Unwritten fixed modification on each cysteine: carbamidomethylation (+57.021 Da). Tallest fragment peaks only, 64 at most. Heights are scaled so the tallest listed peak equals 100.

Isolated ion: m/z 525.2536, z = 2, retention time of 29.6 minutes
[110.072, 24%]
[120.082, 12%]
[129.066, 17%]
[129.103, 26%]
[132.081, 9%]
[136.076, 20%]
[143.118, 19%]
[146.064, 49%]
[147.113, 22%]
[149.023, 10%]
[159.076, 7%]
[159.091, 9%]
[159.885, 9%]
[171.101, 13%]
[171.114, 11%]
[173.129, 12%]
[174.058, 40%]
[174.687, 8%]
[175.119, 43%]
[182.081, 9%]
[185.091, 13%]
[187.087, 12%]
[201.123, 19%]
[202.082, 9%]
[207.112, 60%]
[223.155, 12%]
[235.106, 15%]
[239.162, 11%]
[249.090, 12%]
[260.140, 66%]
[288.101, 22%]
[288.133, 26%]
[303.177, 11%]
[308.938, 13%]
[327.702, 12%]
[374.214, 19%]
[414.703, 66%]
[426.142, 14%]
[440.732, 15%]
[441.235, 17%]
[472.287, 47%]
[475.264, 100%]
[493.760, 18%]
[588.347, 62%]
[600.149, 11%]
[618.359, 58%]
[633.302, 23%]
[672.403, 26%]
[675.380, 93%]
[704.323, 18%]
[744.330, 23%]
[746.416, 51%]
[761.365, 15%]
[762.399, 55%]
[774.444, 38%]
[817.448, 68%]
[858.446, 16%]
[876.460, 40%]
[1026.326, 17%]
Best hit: [Acetyl]-MNSSLTAQR
Certainty: 99%
Lower-ranked matches: none close
Mods: acetylation on the N-terminus
Molecular formula: C41H72N14O16S
Share of listed intensity explained: 35%
Protein: Zinc finger protein 394 (ZNF394, Q53GI3)
Position in protein: 1-9
Taxon: Homo sapiens
Measured neutral mass: 1048.493 Da
Fragment ions: a1 at 146.06, b1 at 174.06, y1 at 175.12, b2 at 288.10, y2 at 303.18, y3 at 374.21, y4 at 475.26, y5 at 588.35, y6 at 675.38, y7 at 762.40, y8-18 at 858.45, y8 at 876.46

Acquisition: The sample under study is from Homo sapiens. The peptides result from digestion with trypsin. Fragmentation type: HCD.